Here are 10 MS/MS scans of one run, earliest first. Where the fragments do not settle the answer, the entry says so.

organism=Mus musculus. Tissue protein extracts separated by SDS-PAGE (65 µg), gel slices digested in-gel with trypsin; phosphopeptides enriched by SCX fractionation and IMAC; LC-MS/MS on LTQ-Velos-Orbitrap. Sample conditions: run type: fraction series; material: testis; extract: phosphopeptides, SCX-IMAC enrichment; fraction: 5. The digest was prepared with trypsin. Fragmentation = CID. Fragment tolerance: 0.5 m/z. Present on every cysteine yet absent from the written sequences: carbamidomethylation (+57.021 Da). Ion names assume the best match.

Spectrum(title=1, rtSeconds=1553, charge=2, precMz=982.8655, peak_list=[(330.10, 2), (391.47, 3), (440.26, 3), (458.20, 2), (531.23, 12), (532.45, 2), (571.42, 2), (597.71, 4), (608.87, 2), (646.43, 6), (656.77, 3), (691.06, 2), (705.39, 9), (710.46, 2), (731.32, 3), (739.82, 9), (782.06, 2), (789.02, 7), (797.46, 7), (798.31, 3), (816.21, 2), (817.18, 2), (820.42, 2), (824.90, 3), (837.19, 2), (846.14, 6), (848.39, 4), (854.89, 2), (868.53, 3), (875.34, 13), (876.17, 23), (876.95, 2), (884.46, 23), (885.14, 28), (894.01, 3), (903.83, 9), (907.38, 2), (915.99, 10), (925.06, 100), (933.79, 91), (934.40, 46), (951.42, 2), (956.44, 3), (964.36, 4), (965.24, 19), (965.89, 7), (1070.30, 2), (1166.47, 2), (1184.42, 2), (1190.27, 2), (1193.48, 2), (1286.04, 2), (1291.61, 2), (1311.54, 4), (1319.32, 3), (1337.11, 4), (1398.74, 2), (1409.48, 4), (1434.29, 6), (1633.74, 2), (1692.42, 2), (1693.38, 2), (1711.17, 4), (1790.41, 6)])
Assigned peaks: y4 531.23, y5 646.43, y9 1184.42, y11 1409.48, y11++ 705.39, y14++ 903.83, b10 1190.27, b11 1319.32, b12 1434.29, b15 1790.41, y7-H2O 885.14, y9-H2O 1166.47, y11-H3PO4 1311.54, y12-H3PO4++ 739.82, y14-H3PO4++ 854.89, b5-H3PO4 458.20, b9-H3PO4 964.36, b15-H3PO4 1692.42, precursor-H3PO4++ 933.79, b15-H3PO4 M+1 1693.38
Interpretation: GTDDS(ph)PKNS(ph)QEDLQDR (99%)

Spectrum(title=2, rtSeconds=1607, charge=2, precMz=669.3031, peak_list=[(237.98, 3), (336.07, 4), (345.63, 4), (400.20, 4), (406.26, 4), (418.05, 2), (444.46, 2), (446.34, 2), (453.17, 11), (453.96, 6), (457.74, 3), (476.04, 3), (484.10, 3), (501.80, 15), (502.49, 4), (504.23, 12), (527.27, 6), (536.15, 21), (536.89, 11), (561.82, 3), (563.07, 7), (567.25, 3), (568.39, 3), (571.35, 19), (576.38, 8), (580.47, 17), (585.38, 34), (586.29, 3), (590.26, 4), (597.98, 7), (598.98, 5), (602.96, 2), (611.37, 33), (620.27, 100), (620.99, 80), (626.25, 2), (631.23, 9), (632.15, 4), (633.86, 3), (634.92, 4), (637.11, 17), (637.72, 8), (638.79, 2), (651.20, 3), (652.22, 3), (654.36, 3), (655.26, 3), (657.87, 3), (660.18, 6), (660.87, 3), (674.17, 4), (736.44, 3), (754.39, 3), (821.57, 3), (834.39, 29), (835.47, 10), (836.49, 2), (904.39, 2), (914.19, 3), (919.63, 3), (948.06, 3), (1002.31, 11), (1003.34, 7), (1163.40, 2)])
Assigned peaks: y3 400.20, y4 567.25, y7 834.39, y9 1002.31, y9++ 501.80, y10++ 585.38, b3 336.07, b5 504.23, b11 1163.40, y7-H3PO4 736.44, y9-H3PO4 904.39, y10-H3PO4++ 536.15, y10-H2O++ 576.38, b3-H3PO4 237.98, b5-H3PO4 406.26, b7-H2O 654.36, y8++ or y9-H3PO4++ 453.17, precursor-H3PO4++ 620.27, y7 M+1 835.47, y9 M+1 1003.34
Interpretation: APS(ph)PAPAVS(ph)PKR (99%)

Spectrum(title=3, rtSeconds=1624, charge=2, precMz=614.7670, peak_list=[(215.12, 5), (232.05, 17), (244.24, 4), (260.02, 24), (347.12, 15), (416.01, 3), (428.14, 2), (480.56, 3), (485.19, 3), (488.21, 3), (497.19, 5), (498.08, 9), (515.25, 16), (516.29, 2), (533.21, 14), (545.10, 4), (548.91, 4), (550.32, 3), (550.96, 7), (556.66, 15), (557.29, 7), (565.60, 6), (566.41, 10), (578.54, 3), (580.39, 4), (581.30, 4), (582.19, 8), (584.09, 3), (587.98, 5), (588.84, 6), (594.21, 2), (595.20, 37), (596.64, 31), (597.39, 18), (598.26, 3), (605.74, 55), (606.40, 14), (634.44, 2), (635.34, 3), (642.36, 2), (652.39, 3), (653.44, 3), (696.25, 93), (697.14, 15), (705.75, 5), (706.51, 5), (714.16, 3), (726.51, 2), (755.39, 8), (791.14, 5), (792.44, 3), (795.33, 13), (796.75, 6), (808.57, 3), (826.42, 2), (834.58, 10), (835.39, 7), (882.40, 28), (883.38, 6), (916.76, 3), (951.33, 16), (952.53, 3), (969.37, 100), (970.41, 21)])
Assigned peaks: y2 244.24, y4 498.08, y5 595.20, y6 696.25, y7 795.33, y8 882.40, y9 969.37, b2 260.02, b3 347.12, b5 533.21, y5-H3PO4 497.19, y9-H2O 951.33, b5-H2O 515.25, a2 232.05, precursor-H2O++ 605.74, b5-H2O M+1 516.29, y6 M+1 697.14, y8 M+1 883.38, y9-H2O M+1 952.53
Interpretation: CVSSVTPSS(ph)PK (80%); CVSSVTPS(ph)SPK (20%)
Too few site-determining ions to place the modification firmly.

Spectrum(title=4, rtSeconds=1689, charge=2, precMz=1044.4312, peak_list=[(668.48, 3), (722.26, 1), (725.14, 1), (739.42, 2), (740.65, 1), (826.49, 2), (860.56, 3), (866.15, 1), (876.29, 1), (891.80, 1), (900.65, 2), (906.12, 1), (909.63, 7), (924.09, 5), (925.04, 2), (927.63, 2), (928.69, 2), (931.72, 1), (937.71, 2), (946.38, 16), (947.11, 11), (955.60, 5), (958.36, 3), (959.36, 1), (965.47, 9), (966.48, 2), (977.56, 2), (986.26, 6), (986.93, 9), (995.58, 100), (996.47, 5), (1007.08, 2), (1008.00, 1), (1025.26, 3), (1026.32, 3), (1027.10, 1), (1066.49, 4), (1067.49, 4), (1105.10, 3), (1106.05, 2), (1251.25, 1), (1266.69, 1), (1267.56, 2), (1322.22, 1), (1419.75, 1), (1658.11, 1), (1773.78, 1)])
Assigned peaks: y6 668.48, y7 739.42, y9 965.47, y10 1066.49, y17++ 958.36, y17-H3PO4++ 909.63, b9-H3PO4 924.09, b10-H3PO4 1025.26, b10-H2O 1105.10, b12-H3PO4 1251.25, precursor-H3PO4++ 995.58, b9-H3PO4 M+1 925.04, y9 M+1 966.48, b10-H2O M+1 1106.05
Interpretation: TAS(ph)EGS(ph)EAETPEAPKQPAK (70%); TASEGS(ph)EAET(ph)PEAPKQPAK (5%)
Too few site-determining ions to place the modification firmly.

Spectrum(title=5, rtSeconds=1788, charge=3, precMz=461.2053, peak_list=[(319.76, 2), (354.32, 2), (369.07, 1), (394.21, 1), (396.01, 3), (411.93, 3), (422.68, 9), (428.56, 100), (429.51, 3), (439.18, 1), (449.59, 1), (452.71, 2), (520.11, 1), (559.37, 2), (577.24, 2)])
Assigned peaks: y8++ 452.71, b5 577.24, precursor-H3PO4+++ 428.56
Interpretation: S(ph)PGRVS(ph)PPTPAR (80%); S(ph)PGRVSPPT(ph)PAR (5%)
Too few site-determining ions to place the modification firmly.

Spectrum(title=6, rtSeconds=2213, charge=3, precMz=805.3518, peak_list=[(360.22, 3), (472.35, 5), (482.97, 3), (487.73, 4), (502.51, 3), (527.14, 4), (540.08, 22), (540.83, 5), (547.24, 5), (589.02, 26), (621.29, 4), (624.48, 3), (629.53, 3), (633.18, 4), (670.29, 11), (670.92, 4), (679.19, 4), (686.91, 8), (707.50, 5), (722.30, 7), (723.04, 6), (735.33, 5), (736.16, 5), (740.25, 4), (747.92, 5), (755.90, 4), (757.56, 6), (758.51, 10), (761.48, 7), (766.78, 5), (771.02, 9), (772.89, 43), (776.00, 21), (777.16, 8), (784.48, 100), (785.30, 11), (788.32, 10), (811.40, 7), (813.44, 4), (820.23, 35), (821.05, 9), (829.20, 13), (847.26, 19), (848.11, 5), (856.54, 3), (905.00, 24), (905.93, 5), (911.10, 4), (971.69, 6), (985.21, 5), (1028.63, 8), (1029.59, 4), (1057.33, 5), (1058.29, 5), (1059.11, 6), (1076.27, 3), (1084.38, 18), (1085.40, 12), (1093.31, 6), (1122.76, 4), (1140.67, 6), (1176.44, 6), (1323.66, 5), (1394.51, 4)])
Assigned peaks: y4 472.35, y10 1176.44, y10++ 589.02, y13++ 784.48, y14++ 820.23, y16++ 905.00, y17++ 985.21, y18++ 1028.63, b8 847.26, y11-H2O++ 670.29, y12-H3PO4++ 686.91, y13-H3PO4++ 735.33, y14-H3PO4++ 771.02, b7-H2O 758.51, b8-H2O 829.20, b11-H3PO4 1140.67, b18-H3PO4++ 971.69, y10-H3PO4++ or y9++ 540.08, precursor-H3PO4+++ 772.89, b8 M+1 848.11
Interpretation: TQESCGIAPLT(ph)PSQS(ph)PKPEAR (95%)

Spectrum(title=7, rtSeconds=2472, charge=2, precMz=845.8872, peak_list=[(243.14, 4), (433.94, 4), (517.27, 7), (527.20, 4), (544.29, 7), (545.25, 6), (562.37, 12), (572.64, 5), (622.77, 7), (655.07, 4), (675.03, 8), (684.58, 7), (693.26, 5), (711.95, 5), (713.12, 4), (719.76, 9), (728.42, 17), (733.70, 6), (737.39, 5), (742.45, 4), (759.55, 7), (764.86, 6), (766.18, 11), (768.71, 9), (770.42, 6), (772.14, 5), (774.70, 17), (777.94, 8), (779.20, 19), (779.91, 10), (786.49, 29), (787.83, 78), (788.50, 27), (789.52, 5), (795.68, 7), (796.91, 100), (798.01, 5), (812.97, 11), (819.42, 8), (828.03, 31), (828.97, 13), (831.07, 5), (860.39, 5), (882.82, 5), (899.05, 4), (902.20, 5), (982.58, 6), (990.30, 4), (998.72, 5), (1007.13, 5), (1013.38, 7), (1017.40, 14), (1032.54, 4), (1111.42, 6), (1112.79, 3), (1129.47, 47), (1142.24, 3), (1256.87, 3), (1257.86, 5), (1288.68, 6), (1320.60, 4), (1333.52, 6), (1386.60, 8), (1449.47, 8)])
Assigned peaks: y5 562.37, y8 860.39, y13 1449.47, b5 517.27, b8 902.20, b10 1129.47, b12 1386.60, b14++ 786.49, y5-H2O 544.29, b10-H2O 1111.42, b12-H3PO4 1288.68, b14-H3PO4++ 737.39, precursor-H3PO4++ 796.91
Interpretation: LKSSTS(ph)FANIQENAT (40%); LKSS(ph)TSFANIQENAT (25%); LKS(ph)STSFANIQENAT (20%); LKSST(ph)SFANIQENAT (10%)
Too few site-determining ions to place the modification firmly.

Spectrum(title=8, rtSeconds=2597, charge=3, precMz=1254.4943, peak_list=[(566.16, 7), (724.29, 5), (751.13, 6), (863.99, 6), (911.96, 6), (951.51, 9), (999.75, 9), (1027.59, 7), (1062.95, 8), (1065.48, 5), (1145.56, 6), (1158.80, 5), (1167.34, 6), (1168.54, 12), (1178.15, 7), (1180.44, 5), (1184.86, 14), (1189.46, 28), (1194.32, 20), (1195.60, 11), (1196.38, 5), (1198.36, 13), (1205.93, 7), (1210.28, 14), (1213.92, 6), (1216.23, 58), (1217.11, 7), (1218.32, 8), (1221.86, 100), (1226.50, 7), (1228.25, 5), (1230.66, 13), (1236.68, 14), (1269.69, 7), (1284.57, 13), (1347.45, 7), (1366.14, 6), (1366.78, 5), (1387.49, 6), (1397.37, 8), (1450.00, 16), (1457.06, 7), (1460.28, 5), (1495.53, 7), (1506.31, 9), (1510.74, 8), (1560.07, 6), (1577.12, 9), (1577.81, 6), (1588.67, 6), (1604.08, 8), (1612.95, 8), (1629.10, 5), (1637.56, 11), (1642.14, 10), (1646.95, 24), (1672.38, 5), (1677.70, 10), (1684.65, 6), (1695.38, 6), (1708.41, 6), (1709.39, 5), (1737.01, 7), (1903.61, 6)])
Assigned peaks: y6 724.29, y10 1194.32, y13 1495.53, y18++ 1062.95, y20++ 1184.86, y25++ 1450.00, y26++ 1506.31, b7 751.13, b9 951.51, b10 1065.48, b15 1637.56, b17++ 911.96, b21++ 1198.36, b23++ 1284.57, b28++ 1577.12, y11-H3PO4 1167.34, y26-H3PO4++ 1457.06, y29-H3PO4++ 1646.95, b21-H2O++ 1189.46, precursor-H3PO4+++ 1221.86
Interpretation: TAAKS(ph)PDLSNQNSDQANEEWETAS(ph)ESSDFASER (30%); TAAKS(ph)PDLSNQNSDQANEEWETASES(ph)SDFASER (25%); TAAKS(ph)PDLSNQNSDQANEEWETASESS(ph)DFASER (20%)
Too few site-determining ions to place the modification firmly.

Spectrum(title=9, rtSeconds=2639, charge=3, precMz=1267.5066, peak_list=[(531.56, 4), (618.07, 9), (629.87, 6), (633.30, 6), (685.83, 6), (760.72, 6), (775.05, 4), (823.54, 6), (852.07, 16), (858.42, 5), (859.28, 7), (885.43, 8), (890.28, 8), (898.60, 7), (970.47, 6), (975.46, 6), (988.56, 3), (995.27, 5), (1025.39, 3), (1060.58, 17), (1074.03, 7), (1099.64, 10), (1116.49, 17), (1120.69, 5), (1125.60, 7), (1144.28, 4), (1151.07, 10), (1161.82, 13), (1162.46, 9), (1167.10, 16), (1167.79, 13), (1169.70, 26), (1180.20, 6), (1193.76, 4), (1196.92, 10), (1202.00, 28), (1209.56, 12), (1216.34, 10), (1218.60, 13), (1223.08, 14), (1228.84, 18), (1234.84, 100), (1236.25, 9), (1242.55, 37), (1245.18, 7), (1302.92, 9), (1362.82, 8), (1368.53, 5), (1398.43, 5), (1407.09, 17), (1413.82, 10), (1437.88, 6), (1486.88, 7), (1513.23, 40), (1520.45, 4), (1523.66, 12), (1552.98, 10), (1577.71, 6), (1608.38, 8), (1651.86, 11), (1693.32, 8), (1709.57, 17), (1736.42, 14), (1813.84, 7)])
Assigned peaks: y8 859.28, y9 988.56, y10 1116.49, y15++ 823.54, y16++ 852.07, y23++ 1242.55, y29++ 1513.23, y30++ 1577.71, y9-H2O 970.47, y10-NH3 1099.64, y11-H2O 1169.70, b8-H3PO4 890.28, b11-H3PO4 1162.46, b23-H3PO4++ 1223.08, b28-H3PO4++ 1486.88, b26++ or y27++ 1407.09, precursor-H3PO4+++ 1234.84
Interpretation: NS(ph)T(ph)PSEPDSGQGPPAEEEEGEEEAAKEEAEAQGVR (35%); NST(ph)PS(ph)EPDSGQGPPAEEEEGEEEAAKEEAEAQGVR (35%); NS(ph)TPS(ph)EPDSGQGPPAEEEEGEEEAAKEEAEAQGVR (15%)
Too few site-determining ions to place the modification firmly.

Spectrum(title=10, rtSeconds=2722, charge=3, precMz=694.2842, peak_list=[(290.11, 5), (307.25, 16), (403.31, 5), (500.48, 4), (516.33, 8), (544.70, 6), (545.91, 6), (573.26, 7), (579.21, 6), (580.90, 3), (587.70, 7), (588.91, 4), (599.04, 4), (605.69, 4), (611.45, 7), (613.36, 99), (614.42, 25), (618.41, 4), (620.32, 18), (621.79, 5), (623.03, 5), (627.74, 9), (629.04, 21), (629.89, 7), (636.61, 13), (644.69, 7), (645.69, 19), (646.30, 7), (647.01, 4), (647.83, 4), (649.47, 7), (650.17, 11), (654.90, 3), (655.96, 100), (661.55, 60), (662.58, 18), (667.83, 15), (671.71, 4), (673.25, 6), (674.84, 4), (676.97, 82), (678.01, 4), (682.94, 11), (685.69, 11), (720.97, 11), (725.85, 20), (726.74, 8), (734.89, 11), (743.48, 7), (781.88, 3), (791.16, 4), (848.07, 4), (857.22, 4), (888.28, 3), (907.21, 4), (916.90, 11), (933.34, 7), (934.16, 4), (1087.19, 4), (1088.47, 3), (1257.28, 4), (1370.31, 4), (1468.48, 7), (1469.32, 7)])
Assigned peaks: y2 290.11, y3 403.31, y4 516.33, y5 613.36, y5++ 307.25, y15++ 933.34, b7 857.22, b9 1087.19, b10++ 627.74, b12 1468.48, b12++ 734.89, y11-H3PO4++ 645.69, b11-H3PO4 1257.28, b11-H3PO4++ 629.04, b12-H2O++ 725.85, b14-H3PO4++ 791.16, b12-H3PO4++ or y11-H2O++ 685.69, precursor-H3PO4+++ 661.55, y5 M+1 614.42, b12 M+1 1469.32
Interpretation: SQS(ph)SHSYDDS(ph)TLPLIDR (25%); SQSS(ph)HSYDDS(ph)TLPLIDR (15%); S(ph)QSSHSYDDS(ph)TLPLIDR (10%); SQS(ph)SHSYDDST(ph)LPLIDR (5%)
Too few site-determining ions to place the modification firmly.